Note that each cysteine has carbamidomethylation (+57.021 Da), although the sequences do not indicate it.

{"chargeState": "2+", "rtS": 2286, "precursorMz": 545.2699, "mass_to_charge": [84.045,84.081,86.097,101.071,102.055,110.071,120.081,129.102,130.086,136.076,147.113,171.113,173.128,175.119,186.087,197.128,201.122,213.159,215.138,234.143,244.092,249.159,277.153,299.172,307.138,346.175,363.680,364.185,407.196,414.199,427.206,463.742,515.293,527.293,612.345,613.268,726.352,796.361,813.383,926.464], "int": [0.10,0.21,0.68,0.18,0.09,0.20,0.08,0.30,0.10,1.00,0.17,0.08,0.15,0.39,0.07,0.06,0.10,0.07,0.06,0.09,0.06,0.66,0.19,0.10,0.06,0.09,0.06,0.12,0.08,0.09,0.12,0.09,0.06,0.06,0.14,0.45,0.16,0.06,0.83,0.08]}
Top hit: YLSLGEHDR
ID confidence: 99%
Modified residues: none | Elemental formula: C47H72N14O16 | Calculated mass: 1088.5251 Da | Intensity explained: 75% | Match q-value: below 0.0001 | From protein: MAP kinase-activating death domain protein (Madd, Q80U28) | Neutral mass: 1088.525 Da
Interpreted peaks: 84.045 -> immonium E-H2O | 86.097 -> immonium L/I | 102.055 -> immonium E | 110.071 -> immonium H | 136.076 -> immonium Y | 171.113 -> internal LG | 173.128 -> internal LS-CO | 175.119 -> y1 | 201.122 -> internal LS | 249.159 -> a2 | 277.153 -> b2 | 307.138 -> y5++ | 346.175 -> b3-H2O | 363.680 -> y6++ | 364.185 -> b3 | 407.196 -> y7++ | 427.206 -> y3 | 463.742 -> y8++ | 613.268 -> y5 | 726.352 -> y6 | 796.361 -> y7-NH3 | 813.383 -> y7 | 926.464 -> y8

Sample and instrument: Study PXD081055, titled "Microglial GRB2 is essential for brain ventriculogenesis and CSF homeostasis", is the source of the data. The sample originates from Mus musculus. Conditions of this sample: material: whole brain; genotype: microglia-specific Grb2 knockout (Cx3cr1-Cre Grb2 fl/fl); health: hydrocephalus. Enzymatic digestion was performed using trypsin. Setup: Q Exactive Plus, HCD.